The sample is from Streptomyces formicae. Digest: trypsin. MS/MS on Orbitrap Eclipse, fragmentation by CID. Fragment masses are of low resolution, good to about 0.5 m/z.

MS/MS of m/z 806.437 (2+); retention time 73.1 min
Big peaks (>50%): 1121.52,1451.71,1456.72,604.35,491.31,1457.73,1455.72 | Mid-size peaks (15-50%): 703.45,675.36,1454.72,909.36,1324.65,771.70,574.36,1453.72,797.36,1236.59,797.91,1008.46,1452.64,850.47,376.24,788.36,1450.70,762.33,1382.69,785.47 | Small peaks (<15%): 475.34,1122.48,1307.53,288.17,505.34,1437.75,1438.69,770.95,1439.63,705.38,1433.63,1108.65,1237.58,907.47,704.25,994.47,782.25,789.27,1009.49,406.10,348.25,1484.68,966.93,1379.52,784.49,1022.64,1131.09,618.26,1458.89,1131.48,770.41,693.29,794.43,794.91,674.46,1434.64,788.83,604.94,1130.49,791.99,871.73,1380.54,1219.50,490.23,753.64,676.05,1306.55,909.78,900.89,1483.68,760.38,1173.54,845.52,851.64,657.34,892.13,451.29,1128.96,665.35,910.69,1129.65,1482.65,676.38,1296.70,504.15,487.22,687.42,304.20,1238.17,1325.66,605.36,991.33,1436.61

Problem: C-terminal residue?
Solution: That is arginine (R).

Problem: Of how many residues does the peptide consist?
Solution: A total of 12 residues.

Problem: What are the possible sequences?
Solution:
1. (tmtpro)-ADLVFGSNSELR (99%)

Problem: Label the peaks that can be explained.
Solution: 288.17 -> y2+, 348.25 -> a1+, 376.24 -> b1+, 487.22 -> y4-NH3+, 491.31 -> b2+, 604.35 -> b3+, 618.26 -> y5+, 703.45 -> b4+, 705.38 -> y6+, 762.33 -> y7+, 797.36 -> p-H2O++, 850.47 -> b5+, 851.64 -> b5+ M+1, 907.47 -> b6+, 909.36 -> y8+, 994.47 -> b7+, 1008.46 -> y9+, 1009.49 -> y9+ M+1, 1108.65 -> b8+, 1121.52 -> y10+, 1122.48 -> y10+ M+1, 1236.59 -> y11+, 1237.58 -> y11+ M+1, 1306.55 -> b10-H2O+, 1307.53 -> b10-NH3+, 1324.65 -> b10+, 1325.66 -> b10+ M+1, 1437.75 -> b11+, 1438.69 -> b11+ M+1

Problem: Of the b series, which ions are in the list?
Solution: b1, b2, b3, b4, b5, b6, b7, b8, b10 and b11.

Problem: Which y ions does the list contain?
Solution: y2, y5, y6, y7, y8, y9, y10 and y11.

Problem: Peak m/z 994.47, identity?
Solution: That's b7+ at m/z 994.47, in other words the first 7 residues (ADLVFGS), charge 1+.

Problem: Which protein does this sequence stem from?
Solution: Catalase-peroxidase (katG, A0ABY3WQJ1), residues 697 to 708.